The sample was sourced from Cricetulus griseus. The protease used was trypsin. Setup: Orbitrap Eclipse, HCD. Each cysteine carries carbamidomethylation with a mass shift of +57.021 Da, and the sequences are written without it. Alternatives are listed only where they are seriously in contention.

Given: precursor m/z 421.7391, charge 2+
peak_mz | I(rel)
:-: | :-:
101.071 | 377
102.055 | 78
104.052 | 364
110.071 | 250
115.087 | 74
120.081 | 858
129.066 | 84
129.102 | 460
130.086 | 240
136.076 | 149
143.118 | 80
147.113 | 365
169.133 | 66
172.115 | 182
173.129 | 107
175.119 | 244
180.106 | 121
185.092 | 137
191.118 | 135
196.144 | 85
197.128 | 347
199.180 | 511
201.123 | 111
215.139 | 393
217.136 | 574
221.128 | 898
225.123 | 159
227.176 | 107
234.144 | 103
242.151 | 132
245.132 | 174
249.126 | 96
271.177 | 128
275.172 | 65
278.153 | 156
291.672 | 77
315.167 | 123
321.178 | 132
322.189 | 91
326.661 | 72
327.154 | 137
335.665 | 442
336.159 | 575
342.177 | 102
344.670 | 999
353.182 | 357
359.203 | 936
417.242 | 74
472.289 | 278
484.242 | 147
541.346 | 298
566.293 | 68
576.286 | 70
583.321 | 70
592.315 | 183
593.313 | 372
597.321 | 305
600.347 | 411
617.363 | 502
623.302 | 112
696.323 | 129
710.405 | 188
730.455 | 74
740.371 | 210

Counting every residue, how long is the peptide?
The peptide is 7 residues long.

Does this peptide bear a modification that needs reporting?
No, there is none to report.

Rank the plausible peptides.
- EIQIPSR | highly likely, 95%

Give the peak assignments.
359.203: y3; 600.347: y5; 215.139: a2; 101.071: imm(Q); 353.182: b3-H2O; 472.289: y4; 175.119: y1; 225.123: b2-H2O; 342.177: y3-NH3; 102.055: a1; 291.672: y5-H2O++; 583.321: y5-NH3

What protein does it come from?
Vacuolar protein sorting 13C (A0A8C2M076), residues 2066 to 2072; the same sequence is also encoded elsewhere (other genes: 2).